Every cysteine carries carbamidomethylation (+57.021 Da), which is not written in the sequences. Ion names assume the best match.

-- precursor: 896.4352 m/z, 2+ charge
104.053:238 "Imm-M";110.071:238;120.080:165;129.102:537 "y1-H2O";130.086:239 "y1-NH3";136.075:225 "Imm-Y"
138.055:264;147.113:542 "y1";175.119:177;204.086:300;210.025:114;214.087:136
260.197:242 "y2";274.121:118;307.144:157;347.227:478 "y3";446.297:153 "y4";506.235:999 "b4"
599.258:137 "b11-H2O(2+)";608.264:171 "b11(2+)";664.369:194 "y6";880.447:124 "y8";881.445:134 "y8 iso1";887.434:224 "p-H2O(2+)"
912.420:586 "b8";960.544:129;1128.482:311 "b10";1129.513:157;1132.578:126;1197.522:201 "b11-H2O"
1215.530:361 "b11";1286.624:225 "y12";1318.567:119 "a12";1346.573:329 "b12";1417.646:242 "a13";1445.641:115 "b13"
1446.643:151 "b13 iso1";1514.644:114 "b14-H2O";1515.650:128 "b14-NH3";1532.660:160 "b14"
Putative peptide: [Acetyl]-SYGRPPPDTDSMVSLK (high, 99%)
Modifications: acetylation on the N-terminus
Chemical formula: C77H122N20O27S
Precursor error: +2.8 ppm
Matched intensity: 79%
Cleavages seen: 8 of 15
Protein: Serine/arginine-rich splicing factor 2 (DPMN_025243, A0A9D4RD56)
Protein positions: 2-17
Observed mass: 1790.856 Da
Residues whose order the peaks leave open: S1-R4, P5-D8, T9-D10

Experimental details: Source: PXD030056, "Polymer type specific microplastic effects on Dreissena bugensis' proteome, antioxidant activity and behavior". Organism(s): Dreissena rostriformis bugensis. Conditions of this sample: material: digestive gland. Digestion enzyme: trypsin. Spectra were acquired on Q Exactive HF-X.